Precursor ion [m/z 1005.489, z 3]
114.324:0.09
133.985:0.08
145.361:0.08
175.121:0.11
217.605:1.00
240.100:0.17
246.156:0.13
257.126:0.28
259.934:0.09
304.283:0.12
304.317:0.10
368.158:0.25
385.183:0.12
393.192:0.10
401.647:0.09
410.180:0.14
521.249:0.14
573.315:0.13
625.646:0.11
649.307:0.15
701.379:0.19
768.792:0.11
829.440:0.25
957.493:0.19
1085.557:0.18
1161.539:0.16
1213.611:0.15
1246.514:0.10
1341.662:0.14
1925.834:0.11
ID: (+229.16)-SQQQQQQQQQQQQQQQQQQM(+15.99)AR (confidence 99%)
Modified residues: a TMT 6/10/11-plex tag on the N-terminus and oxidation on M20; Elemental formula: C115[13C]4H197N44[15N]O45S; Monoisotopic mass: 3013.4335 Da; Matched intensity: 42%; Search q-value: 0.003; Protein: Nuclear receptor co-repressor 2 (Ncor2, A0A0G2JU91); Residues: 493-514; Neutral mass: 3013.445 Da
Fragment annotation:
- 175.121: y1
- 246.156: y2
- 393.192: y3
- 521.249: y4
- 649.307: y5
- 1161.539: y9
- 573.315: b3
- 701.379: b4
- 829.440: b5
- 957.493: b6
- 1085.557: b7
- 1213.611: b8
- 1341.662: b9
- 385.183: int. QQQ

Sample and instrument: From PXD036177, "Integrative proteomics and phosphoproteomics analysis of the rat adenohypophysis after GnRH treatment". The sample under study is from Rattus norvegicus. The sample: material: adenohypophysis; multiplexed conditions: negative control and GnRH (gonadorelin) treated. Digestion of the proteins employed trypsin. Spectra were acquired by HCD fragmentation; the instrument was Q Exactive HF.